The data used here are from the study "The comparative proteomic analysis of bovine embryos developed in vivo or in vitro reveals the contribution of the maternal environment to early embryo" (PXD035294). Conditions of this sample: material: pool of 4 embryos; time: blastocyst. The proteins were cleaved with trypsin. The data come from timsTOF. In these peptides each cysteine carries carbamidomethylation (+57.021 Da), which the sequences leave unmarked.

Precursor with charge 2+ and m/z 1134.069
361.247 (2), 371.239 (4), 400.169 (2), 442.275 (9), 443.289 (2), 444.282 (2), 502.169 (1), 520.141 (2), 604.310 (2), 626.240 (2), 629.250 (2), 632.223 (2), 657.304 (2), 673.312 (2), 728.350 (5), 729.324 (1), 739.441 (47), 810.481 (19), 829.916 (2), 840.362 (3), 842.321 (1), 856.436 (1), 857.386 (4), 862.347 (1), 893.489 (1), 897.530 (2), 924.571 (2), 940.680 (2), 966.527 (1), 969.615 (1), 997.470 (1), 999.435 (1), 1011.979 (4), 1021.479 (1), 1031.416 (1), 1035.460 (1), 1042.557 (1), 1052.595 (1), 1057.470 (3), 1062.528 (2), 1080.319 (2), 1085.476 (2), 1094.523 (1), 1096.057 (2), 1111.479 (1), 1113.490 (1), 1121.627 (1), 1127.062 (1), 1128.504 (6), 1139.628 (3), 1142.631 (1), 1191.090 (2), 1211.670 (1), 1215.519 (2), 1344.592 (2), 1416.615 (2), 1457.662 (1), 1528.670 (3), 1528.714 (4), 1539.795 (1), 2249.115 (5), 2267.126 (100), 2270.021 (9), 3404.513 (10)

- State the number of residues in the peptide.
  Peptide length = 21 residues.

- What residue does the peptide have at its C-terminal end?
  Arginine, written R.

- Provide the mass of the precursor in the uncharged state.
  Taking the proton mass 1.00728 off the m/z and then multiplying by 2 gives 2266.123 Da.

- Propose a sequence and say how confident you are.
  1. LLEENEEEAASELAPSLAPVR (0.99)

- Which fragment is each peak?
  371.239 = y3; 442.275 = y4; 739.441 = y7; 810.481 = y8; 1052.595 = y10; 1139.628 = y11; 1539.795 = y15; 728.350 = b6; 857.386 = b7; 1057.470 = b9; 1128.504 = b10; 1215.519 = b11; 1344.592 = b12; 1457.662 = b13; 1528.714 = b14; 1121.627 = y11-H2O; 1011.979 = y19-H2O++; 840.362 = b7-NH3; 1111.479 = b10-NH3; 2267.126 = p

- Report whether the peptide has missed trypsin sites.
  None present.